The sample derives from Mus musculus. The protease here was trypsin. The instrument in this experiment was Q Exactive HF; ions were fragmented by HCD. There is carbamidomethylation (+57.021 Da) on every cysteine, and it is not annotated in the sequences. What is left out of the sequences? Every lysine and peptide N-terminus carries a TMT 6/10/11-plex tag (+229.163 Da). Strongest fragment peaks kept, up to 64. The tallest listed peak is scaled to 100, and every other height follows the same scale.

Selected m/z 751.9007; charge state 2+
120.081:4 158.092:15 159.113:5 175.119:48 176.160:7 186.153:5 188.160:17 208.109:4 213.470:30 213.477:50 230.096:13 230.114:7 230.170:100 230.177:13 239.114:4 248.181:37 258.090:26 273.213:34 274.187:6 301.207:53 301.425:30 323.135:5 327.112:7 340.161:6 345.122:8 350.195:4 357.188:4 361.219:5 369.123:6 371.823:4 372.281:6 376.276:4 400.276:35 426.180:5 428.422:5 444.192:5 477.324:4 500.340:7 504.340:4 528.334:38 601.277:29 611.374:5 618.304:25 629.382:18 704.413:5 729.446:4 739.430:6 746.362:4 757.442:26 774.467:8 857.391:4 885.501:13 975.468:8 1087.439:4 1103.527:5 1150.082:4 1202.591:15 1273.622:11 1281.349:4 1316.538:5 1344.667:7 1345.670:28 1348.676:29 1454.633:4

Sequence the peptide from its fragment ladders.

A precursor at m/z 751.9007 with charge 2+ means a neutral mass of 1501.787 Da.

For the y series, read from the C-terminus and start from water plus a proton (19.018):
y1 175.119: +156.101 = R
y2 274.187: +99.068 = V
y3 361.219: +87.032 = S
y5 618.304: +257.085 = a gap that fits C(+57.02) + P, or E + Q (order open)
y6 746.362: +128.058 = Q
y8 975.468: +229.106 = a gap that fits Q + T (order open)
y9 1103.527: +128.059 = Q
y10 1202.591: +99.064 = V
Gap from the last y ion to MH+: 300.20 = A with the terminal +229.16

We read the b series from the N-terminus, starting from a proton (1.007):
b1 301.207: +300.200 = A with the terminal +229.16
b2 400.276: +99.069 = V
b3 528.334: +128.058 = Q
b4 629.382: +101.048 = T
b5 757.442: +128.060 = Q
b6 885.501: +128.059 = Q

Sequence with mass gaps: AVQTQQ{257.085}SVR.

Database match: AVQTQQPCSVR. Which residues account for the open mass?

257.085 = PC[Carbamidomethyl] (calculated 257.083)
Calculated mass 1501.787 Da; observed 1501.787 Da.

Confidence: 99%
Peak identities: [(158.092, "y1-NH3"), (175.119, "y1"), (230.096, "int(PC-CO)"), (230.114, "int(QT)"), (230.170, "whole tag"), (258.090, "int(PC)"), (273.213, "a1"), (274.187, "y2"), (301.207, "b1"), (327.112, "int(PCS-H2O)"), (345.122, "int(PCS)"), (361.219, "y3"), (372.281, "a2"), (400.276, "b2"), (444.192, "int(PCSV)"), (500.340, "a3"), (528.334, "b3"), (601.277, "y5-NH3"), (611.374, "b4-H2O"), (618.304, "y5"), (629.382, "b4"), (729.446, "a5"), (739.430, "b5-H2O"), (746.362, "y6"), (757.442, "b5"), (857.391, "y7-NH3"), (885.501, "b6"), (975.468, "y8"), (1103.527, "y9"), (1202.591, "y10")]